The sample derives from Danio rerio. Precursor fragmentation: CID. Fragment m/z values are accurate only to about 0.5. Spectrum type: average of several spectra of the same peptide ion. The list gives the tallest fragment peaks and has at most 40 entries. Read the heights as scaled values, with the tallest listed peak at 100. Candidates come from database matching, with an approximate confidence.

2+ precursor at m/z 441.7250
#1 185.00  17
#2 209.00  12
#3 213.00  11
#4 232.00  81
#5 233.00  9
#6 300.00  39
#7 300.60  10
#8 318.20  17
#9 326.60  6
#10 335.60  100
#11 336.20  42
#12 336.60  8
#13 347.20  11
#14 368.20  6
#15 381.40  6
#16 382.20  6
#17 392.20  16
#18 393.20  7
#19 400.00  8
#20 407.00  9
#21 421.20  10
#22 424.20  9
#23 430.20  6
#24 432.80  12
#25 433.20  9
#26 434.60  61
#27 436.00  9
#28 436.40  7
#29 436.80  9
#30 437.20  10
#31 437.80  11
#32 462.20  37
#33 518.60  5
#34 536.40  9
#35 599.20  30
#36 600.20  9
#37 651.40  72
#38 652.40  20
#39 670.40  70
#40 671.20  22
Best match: VIAHDDGR, 0.99
Modifications: none
Elemental formula: C36H59N13O13
Monoisotopic mass: 881.4355 Da
Residues the ladder does not order: G7-R8
Annotation:
232.00 → y2
347.20 → y3
462.20 → y4
599.20 → y5
300.00 → y5++
670.40 → y6
335.60 → y6++
392.20 → y7++
213.00 → b2
421.20 → b4
536.40 → b5
651.40 → b6
185.00 → a2
432.80 → prec-H2O++
600.20 → y5 13C
652.40 → b6 13C